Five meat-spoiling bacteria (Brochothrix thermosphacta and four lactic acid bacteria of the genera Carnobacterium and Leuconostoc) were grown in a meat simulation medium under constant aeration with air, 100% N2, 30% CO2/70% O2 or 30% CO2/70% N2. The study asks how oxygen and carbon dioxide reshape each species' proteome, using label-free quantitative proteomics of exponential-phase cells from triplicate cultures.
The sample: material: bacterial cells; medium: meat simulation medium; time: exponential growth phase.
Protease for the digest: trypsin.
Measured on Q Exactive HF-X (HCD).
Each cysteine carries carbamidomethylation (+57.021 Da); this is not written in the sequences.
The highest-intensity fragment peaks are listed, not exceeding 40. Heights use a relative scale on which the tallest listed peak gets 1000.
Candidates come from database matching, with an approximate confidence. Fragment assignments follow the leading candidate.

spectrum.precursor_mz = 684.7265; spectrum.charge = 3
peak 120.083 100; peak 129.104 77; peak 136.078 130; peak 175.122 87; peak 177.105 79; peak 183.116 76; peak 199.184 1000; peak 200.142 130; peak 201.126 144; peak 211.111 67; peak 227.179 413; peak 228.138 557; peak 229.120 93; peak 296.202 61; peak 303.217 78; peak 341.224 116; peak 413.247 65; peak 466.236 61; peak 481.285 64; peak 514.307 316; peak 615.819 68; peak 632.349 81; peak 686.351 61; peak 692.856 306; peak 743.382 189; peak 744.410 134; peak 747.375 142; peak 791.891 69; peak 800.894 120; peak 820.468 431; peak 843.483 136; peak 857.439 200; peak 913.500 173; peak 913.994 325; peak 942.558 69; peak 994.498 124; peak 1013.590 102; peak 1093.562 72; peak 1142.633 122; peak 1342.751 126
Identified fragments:
mz,ion
303.217,y2 +RK
744.410,y6
843.483,y7 +V
942.558,y8 +V
1013.590,y9 +A
1142.633,y10 +E
1342.751,y12 +SI
820.468,y15^2+ +PSI
913.500,y17^2+ +AD
227.179,b2 +LI
413.247,b4 +AD
129.104,y1-H2O
199.184,a2
183.116,internal SI-H2O
201.126,internal SI
913.994,y17^2+ isotope
Rank 1: LIADPSISIEAVVTQPDRK
Match confidence: 0.90
Modified residues: none | Chemical formula: C90H154N24O30 | Calculated mass: 2051.1263 Da | Protein: Methionyl-tRNA formyltransferase (fmt, A0A1D2JXB8) | Protein's organism: Brochothrix thermosphacta | Measured neutral mass: 2051.158 Da | Residues the ladder does not order: A3-D4, P5-I7, S8-I9, T14-D17, R18-K19